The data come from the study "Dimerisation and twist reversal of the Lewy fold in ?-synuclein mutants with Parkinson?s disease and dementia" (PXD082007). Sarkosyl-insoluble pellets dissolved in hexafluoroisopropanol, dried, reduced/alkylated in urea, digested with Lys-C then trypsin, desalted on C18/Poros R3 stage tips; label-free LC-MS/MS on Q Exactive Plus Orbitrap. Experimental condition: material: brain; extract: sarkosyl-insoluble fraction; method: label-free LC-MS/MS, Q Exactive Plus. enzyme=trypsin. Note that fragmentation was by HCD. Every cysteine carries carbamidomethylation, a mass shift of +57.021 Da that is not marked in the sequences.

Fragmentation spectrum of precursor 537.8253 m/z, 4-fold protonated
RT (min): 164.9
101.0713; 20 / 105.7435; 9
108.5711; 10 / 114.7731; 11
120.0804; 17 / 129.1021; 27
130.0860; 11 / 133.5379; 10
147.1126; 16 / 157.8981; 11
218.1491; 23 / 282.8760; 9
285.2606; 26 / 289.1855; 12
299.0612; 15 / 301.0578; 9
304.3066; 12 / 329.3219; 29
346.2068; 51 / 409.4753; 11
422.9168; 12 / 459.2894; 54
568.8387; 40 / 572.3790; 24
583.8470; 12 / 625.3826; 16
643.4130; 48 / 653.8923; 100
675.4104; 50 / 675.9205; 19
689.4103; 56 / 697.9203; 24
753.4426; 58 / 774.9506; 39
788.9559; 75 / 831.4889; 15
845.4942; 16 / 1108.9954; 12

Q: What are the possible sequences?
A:
1. MGLPRRLAIQLGAQALLGAAK | 99%

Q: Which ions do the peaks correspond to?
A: {"101.0713": "imm(Q)", "129.1021": "y1-H2O", "130.0860": "y1-NH3", "147.1126": "y1", "218.1491": "y2", "289.1855": "y3", "346.2068": "y4", "459.2894": "y5", "568.8387": "b10^2+", "572.3790": "y6", "625.3826": "b11^2+", "643.4130": "y7", "653.8923": "b12^2+", "689.4103": "b13^2+", "753.4426": "b14^2+", "788.9559": "b15^2+", "845.4942": "b16^2+"}

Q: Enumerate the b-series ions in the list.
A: b10, b11, b12, b13, b14, b15 and b16.

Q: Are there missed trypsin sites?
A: The number of missed sites is 2: after R5 and R6.

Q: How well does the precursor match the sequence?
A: Against the calculated m/z of 537.8254, the error is -0.2 ppm.

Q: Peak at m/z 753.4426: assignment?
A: m/z 753.4426 is due to b14^2+, that is, the first 14 residues (MGLPRRLAIQLGAQ), charge 2+.